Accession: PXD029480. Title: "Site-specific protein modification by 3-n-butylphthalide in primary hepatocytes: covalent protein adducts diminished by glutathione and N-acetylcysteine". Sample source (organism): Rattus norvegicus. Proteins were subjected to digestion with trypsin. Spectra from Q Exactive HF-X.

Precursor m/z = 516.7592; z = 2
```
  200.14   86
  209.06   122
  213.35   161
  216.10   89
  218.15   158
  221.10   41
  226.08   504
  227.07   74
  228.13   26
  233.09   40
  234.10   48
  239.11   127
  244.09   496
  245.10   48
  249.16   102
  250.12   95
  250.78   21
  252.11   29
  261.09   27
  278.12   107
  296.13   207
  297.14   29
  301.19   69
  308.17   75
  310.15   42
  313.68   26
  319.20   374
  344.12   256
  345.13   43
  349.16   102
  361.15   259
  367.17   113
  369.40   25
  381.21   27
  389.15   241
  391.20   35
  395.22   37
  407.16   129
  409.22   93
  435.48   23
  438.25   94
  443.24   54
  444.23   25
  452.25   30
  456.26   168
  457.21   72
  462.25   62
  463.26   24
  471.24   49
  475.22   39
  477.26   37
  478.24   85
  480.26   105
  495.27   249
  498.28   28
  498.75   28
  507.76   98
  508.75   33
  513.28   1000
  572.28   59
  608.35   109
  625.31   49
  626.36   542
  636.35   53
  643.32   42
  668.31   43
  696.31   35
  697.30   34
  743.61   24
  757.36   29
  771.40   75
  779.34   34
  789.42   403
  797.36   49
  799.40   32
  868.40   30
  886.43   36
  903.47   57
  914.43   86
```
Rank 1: ENYLGHTAK
Chance of being right: 0.99
Modified residues: none
Molecular formula: C45H69N13O15
Calculated monoisotopic mass: 1031.5036 Da
Error: +0.2 ppm
Explained intensity: 65%
Cleavages seen: 7 of 8
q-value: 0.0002
Protein's organism: Rattus norvegicus
Order not shown by the fragments: A8-K9
Labelled peaks: 513.28 (y5), 626.36 (y6), 226.08 (b2-H2O), 244.09 (b2), 789.42 (y7), 319.20 (y3), 495.27 (y5-H2O), 389.15 (b3-H2O), 456.26 (y4), 218.15 (y2), 407.16 (b3), 367.17 (internal GHTA), 608.35 (y6-H2O), 507.76 (precursor-H2O++), 438.25 (y4-H2O), 409.22 (internal LGHT), 216.10 (a2), 200.14 (y2-H2O), 308.17 (internal LGH), 771.40 (y7-H2O), 227.07 (b2-NH3), 301.19 (y3-H2O), 903.47 (y8), 443.24 (y8-H2O++), 797.36 (b7-H2O), 310.15 (internal HTA), 395.22 (y7++), 886.43 (y8-NH3), 391.20 (internal NYL), 696.31 (b6-H2O), 697.30 (b6-NH3), 868.40 (b8-H2O), 313.68 (y6++)